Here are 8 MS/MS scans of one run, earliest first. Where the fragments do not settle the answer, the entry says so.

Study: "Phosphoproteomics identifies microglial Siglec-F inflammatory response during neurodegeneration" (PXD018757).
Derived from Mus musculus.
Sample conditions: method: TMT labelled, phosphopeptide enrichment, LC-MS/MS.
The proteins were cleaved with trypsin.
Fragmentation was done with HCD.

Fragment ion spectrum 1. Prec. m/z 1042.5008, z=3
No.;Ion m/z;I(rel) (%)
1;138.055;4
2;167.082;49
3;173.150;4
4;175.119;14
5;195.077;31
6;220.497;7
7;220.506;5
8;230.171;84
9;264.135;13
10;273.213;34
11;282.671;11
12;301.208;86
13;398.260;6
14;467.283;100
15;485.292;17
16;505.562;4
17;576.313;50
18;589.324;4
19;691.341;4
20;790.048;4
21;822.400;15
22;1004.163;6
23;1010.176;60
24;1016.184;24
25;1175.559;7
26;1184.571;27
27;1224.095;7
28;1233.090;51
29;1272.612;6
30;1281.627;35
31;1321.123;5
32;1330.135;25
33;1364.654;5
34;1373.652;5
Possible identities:
1) (tmt)-APS(ph)PPPTASNSSNSQSEK(tmt)EDGAVSSR, probability 35%
2) (tmt)-APSPPPT(ph)ASNSSNSQSEK(tmt)EDGAVSSR, probability 15%
3) (tmt)-APSPPPTAS(ph)NSSNSQSEK(tmt)EDGAVSSR, probability 10%
4) (tmt)-APSPPPTASNSSNS(ph)QSEK(tmt)EDGAVSSR, probability 5%
The doubt is over which residue is modified.
Fragment ions under the best match: 175.119 -> y1; 576.313 -> y6; 691.341 -> y7; 589.324 -> y9++; 301.208 -> b1; 398.260 -> b2; 1175.559 -> y21-NH3++; 1272.612 -> y23-NH3++; 467.283 -> b3-H3PO4; 273.213 -> a1; 230.171 -> whole tag

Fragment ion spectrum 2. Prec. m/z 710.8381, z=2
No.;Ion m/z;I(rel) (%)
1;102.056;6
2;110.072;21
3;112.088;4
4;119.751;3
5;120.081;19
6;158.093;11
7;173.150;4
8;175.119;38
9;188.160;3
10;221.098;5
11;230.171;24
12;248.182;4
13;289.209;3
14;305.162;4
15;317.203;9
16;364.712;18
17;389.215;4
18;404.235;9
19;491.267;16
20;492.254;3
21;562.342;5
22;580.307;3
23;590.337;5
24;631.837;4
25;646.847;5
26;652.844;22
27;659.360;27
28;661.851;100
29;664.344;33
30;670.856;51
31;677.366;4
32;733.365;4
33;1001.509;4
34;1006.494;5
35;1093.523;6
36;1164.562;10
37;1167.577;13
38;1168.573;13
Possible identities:
1) (tmt)-SSSVS(ph)PSASFR, probability 90%
2) (tmt)-SSSVSPS(ph)ASFR, probability 5%
The doubt is over which residue is modified.
Modifications: a TMT 6/10/11-plex tag on the N-terminus and phosphorylation on S5
Fragment ions under the best match: 175.119 -> y1; 664.344 -> y6; 317.203 -> b1; 404.235 -> b2; 491.267 -> b3; 590.337 -> b4; 158.093 -> y1-NH3; 305.162 -> y2-NH3; 733.365 -> y7-H3PO4; 1006.494 -> y10-H3PO4; 659.360 -> b5-H3PO4; 1001.509 -> b9-H3PO4; 289.209 -> a1; 562.342 -> a4; 661.851 -> precursor-H3PO4++; 112.088 -> imm(R-NH3); 120.081 -> imm(F); 230.171 -> whole tag

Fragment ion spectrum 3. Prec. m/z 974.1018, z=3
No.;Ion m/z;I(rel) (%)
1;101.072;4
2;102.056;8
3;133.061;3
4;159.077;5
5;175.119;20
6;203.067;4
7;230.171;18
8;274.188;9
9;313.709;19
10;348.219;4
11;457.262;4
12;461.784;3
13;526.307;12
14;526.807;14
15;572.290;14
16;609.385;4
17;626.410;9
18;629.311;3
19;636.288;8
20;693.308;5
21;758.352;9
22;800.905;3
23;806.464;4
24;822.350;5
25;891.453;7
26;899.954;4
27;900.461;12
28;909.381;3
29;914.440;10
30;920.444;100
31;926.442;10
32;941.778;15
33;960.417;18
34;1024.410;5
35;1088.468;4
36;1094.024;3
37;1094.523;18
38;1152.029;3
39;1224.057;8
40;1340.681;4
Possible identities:
1) (tmt)-M(ox)GSDGESDQASATSSDEVQS(ph)PVRVR, probability 99%
Modifications: a TMT 6/10/11-plex tag on the N-terminus, oxidation on M1 and phosphorylation on S20
Fragment ions: 175.119 -> y1; 274.188 -> y2; 626.410 -> y5; 313.709 -> y5++; 636.288 -> b4; 693.308 -> b5; 822.350 -> b6; 909.381 -> b7; 1024.410 -> b8; 609.385 -> y5-NH3; 348.219 -> y6-H3PO4++; 461.784 -> y8-H3PO4++; 526.307 -> y9-H3PO4++; 1340.681 -> y12-H3PO4; 899.954 -> y17-H3PO4++; 1094.024 -> y21-H3PO4++; 457.262 -> b3-CH4SO; 572.290 -> b4-CH4SO; 629.311 -> b5-CH4SO; 758.352 -> b6-CH4SO; 960.417 -> b8-CH4SO; 1088.468 -> b9-CH4SO; 101.072 -> imm(Q); 102.056 -> imm(E); 230.171 -> whole tag; 526.807 -> y9-H3PO4++ iso1

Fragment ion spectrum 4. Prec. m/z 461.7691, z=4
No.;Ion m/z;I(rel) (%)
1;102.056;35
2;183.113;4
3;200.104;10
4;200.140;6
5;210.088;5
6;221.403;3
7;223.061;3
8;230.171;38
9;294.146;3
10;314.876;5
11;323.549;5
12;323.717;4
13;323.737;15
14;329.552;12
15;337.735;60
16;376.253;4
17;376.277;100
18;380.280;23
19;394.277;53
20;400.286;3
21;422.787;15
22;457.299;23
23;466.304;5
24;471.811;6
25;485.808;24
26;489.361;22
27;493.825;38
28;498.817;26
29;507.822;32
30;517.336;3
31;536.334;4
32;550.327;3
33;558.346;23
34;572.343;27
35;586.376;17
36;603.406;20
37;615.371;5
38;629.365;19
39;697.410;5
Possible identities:
1) (tmt)-SK(tmt)IGS(ph)TENLK(tmt), probability 65%
2) (tmt)-SK(tmt)IGST(ph)ENLK(tmt), probability 35%
The doubt is over which residue is modified.
Fragment ions under the best match: 376.277 -> y1; 489.361 -> y2; 603.406 -> y3; 337.735 -> b2++; 394.277 -> b3++; 422.787 -> b4++; 586.376 -> y3-NH3; 457.299 -> b5-H3PO4++; 507.822 -> b6-H3PO4++; 572.343 -> b7-H3PO4++; 629.365 -> b8-H3PO4++; 102.056 -> imm(E); 230.171 -> whole tag

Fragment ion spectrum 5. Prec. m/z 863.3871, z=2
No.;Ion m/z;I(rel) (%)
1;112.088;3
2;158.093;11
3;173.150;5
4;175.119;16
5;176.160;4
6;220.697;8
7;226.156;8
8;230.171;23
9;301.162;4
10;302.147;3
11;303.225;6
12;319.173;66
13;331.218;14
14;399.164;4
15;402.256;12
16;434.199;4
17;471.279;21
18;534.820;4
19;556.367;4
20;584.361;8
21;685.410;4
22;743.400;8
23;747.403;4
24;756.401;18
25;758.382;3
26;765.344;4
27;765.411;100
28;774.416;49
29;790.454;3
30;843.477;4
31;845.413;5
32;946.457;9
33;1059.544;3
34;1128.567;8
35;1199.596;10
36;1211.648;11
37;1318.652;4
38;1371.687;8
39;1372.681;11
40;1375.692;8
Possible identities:
1) (tmt)-TAS(ph)LTSAAS(ph)IDGSR, probability 98%
Modifications: a TMT 6/10/11-plex tag on the N-terminus, phosphorylation on S3 and phosphorylation on S9
Fragment ions: 175.119 -> y1; 319.173 -> y3; 434.199 -> y4; 331.218 -> b1; 402.256 -> b2; 158.093 -> y1-NH3; 301.162 -> y3-H2O; 302.147 -> y3-NH3; 758.382 -> y8-H3PO4; 845.413 -> y9-H3PO4; 946.457 -> y10-H3PO4; 1059.544 -> y11-H3PO4; 471.279 -> b3-H3PO4; 584.361 -> b4-H3PO4; 685.410 -> b5-H3PO4; 843.477 -> b7-H3PO4; 303.225 -> a1; 112.088 -> imm(R-NH3); 230.171 -> whole tag

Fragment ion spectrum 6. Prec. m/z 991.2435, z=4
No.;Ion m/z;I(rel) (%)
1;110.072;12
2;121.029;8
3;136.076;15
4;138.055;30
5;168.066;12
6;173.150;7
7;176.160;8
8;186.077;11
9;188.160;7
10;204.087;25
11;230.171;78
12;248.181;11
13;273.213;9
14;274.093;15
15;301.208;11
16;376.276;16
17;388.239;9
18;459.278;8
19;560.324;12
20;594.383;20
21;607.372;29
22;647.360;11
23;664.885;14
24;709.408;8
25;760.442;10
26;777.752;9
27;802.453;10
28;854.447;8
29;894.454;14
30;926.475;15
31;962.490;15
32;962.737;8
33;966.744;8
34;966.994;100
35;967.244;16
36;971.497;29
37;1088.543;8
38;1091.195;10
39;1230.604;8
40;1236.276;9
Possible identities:
1) (tmt)-ASATSLS(ph)GSDSETEGK(tmt)QPC(cam)SDDFK(tmt)DAFK(tmt), probability 35%
2) (tmt)-ASATSLSGS(ph)DSETEGK(tmt)QPC(cam)SDDFK(tmt)DAFK(tmt), probability 35%
3) (tmt)-ASATSLSGSDS(ph)ETEGK(tmt)QPC(cam)SDDFK(tmt)DAFK(tmt), probability 10%
4) (tmt)-ASATSLSGSDSET(ph)EGK(tmt)QPC(cam)SDDFK(tmt)DAFK(tmt), probability 10%
The doubt is over which residue is modified.
Fragment ions under the best match: 376.276 -> y1; 594.383 -> y3; 709.408 -> y4; 607.372 -> y6++; 664.885 -> y7++; 894.454 -> y11++; 301.208 -> b1; 388.239 -> b2; 459.278 -> b3; 560.324 -> b4; 647.360 -> b5; 760.442 -> b6; 1088.543 -> b10-H3PO4; 273.213 -> a1; 966.744 -> precursor-H3PO4++++; 230.171 -> whole tag

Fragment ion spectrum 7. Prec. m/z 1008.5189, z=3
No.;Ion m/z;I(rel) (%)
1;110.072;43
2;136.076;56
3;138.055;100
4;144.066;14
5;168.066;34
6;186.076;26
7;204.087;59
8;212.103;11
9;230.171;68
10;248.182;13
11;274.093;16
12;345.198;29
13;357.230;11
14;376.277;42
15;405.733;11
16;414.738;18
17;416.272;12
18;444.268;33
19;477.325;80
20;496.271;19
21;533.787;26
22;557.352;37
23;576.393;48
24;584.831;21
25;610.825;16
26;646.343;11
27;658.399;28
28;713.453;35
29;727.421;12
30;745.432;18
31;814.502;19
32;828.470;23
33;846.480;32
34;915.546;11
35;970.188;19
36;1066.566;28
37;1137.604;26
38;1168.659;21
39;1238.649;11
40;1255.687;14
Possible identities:
1) (tmt)-DVLTSTYGATAETLS(ph)TSTTTHVTK(tmt), probability 20%
2) (tmt)-DVLTSTYGATAETLSTS(ph)TTTHVTK(tmt), probability 20%
3) (tmt)-DVLTSTYGATAETLST(ph)STTTHVTK(tmt), probability 15%
4) (tmt)-DVLTSTYGATAETLSTST(ph)TTHVTK(tmt), probability 15%
The doubt is over which residue is modified.
Fragment ions under the best match: 376.277 -> y1; 477.325 -> y2; 576.393 -> y3; 713.453 -> y4; 357.230 -> y4++; 814.502 -> y5; 915.546 -> y6; 345.198 -> b1; 444.268 -> b2; 557.352 -> b3; 658.399 -> b4; 745.432 -> b5; 846.480 -> b6; 1066.566 -> b8; 1137.604 -> b9; 1238.649 -> b10; 727.421 -> b5-H2O; 828.470 -> b6-H2O; 416.272 -> a2; 110.072 -> imm(H); 136.076 -> imm(Y); 230.171 -> whole tag

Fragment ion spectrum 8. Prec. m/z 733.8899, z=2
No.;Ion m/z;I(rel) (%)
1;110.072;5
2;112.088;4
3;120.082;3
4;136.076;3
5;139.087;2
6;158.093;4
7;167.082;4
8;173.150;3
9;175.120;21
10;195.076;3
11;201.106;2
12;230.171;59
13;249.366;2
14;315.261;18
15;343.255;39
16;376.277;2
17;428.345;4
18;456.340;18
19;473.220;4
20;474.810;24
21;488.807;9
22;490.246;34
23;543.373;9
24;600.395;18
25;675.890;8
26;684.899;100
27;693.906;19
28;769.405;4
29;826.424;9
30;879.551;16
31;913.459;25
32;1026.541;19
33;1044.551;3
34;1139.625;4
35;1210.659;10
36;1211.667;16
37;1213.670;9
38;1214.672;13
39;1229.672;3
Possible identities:
1) (tmt)-LISGPLS(ph)PMSR, probability 99%
Modifications: a TMT 6/10/11-plex tag on the N-terminus and phosphorylation on S7
Fragment ions: 175.120 -> y1; 490.246 -> y4; 343.255 -> b1; 456.340 -> b2; 543.373 -> b3; 600.395 -> b4; 158.093 -> y1-NH3; 473.220 -> y4-NH3; 769.405 -> y7-H3PO4; 826.424 -> y8-H3PO4; 913.459 -> y9-H3PO4; 1026.541 -> y10-H3PO4; 879.551 -> b7-H3PO4; 315.261 -> a1; 428.345 -> a2; 684.899 -> precursor-H3PO4++; 112.088 -> imm(R-NH3); 230.171 -> whole tag